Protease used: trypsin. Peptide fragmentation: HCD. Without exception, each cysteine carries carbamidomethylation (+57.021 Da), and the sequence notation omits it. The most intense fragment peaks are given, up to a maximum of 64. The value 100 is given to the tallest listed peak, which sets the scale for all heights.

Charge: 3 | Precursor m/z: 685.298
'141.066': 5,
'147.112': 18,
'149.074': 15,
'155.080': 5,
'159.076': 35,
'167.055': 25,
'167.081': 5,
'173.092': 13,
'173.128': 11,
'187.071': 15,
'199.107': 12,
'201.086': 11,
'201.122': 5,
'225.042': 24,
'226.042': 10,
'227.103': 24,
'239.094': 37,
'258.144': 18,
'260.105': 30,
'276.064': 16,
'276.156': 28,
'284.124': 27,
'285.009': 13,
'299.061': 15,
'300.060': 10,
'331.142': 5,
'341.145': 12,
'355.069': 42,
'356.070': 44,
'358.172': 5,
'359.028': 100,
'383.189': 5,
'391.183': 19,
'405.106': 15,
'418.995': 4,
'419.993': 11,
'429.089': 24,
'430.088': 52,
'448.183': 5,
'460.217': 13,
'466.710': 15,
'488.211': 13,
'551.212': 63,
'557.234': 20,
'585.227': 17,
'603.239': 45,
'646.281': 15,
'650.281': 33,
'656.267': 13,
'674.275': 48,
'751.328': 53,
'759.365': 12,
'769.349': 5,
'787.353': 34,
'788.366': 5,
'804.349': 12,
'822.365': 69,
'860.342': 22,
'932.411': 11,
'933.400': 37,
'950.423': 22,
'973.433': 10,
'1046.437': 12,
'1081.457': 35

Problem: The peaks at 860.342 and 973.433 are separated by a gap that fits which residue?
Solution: They sit 113.091 apart, and that matches leucine or isoleucine (L/I) (residue mass 113.084).

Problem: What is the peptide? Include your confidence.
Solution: DAPEGGFDAIMQATVCDEK
Conf.: 0.99
Alternatives: -

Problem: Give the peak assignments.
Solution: 147.112 -> y1+; 276.156 -> y2+; 391.183 -> y3+; 551.212 -> y4+; 650.281 -> y5+; 751.328 -> y6+; 822.365 -> y7+; 950.423 -> y8+; 1081.457 -> y9+; 187.071 -> b2+; 284.124 -> b3+; 674.275 -> b7+; 860.342 -> b9+; 973.433 -> b10+; 258.144 -> y2-H2O+; 804.349 -> y7-H2O+; 932.411 -> y8-H2O+; 933.400 -> y8-NH3+; 466.710 -> y8-H2O++; 656.267 -> b7-H2O+; 159.076 -> a2+; 646.281 -> a7+; 155.080 -> int(AT-H2O); 173.092 -> int(AT); 173.128 -> int(TV-CO); 199.107 -> int(PE-CO); 201.122 -> int(TV); 227.103 -> int(PE); 260.105 -> int(MQ); 276.064 -> int(CD); 331.142 -> int(MQA); 341.145 -> int(PEGG); 405.106 -> int(CDE); 488.211 -> int(PEGGF); 603.239 -> int(PEGGFD)

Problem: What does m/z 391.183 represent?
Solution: At m/z 391.183 the ion is y3+, which denotes the last 3 residues (DEK), charge 1+.

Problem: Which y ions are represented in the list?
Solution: y1, y2, y3, y4, y5, y6, y7, y8 and y9.

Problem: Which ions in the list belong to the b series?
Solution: b2, b3, b7, b9 and b10.

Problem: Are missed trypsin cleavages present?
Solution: Zero.